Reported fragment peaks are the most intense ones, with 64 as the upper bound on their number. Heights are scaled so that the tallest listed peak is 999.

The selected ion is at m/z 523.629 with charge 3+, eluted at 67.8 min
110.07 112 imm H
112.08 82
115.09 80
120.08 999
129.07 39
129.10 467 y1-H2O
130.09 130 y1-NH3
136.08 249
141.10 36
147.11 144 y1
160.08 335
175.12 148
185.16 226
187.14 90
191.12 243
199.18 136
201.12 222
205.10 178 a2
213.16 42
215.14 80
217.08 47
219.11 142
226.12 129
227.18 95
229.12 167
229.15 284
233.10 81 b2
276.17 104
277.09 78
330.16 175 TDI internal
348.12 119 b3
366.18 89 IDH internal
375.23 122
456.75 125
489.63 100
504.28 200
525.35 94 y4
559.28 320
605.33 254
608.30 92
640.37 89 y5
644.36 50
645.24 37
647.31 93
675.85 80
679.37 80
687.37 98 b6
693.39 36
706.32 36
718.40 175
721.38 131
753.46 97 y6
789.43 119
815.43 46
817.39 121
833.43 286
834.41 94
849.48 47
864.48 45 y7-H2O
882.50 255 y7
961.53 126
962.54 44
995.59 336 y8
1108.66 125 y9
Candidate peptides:
  MTDIILEIDHLKK (confidence 99%)
Modifications: none | Chemical formula: C70H121N17O21S | Explained intensity: 28% | Cleavages seen: 9 of 12 | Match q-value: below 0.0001 | Protein: Amino acid ABC transporter ATP-binding protein (IGS65_006615, A0AAX1K0U5) | Location: 1-13 | Organism: Streptococcus mutans | Order not fixed by the main ion series: M1-T2, H10-K12
Probable second peptide in the scan: FAM[+15.9949]ELKDLTELSR, charge 3, m/z 523.60; its peaks: 175.12 y1; 219.11 b2; 375.23 y3; 504.28 y4; 605.33 y5; 833.43 y7; 961.53 y8

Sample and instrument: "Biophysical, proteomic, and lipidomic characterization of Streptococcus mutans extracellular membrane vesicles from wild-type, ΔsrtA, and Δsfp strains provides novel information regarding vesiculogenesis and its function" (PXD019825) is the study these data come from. The sample is from Streptococcus mutans serotype C. Sample conditions: material: cytoplasmic membrane; medium: Terleckyj defined medium; genotype: srtA deletion. Digestion: trypsin. The measurements were made on Q Exactive HF.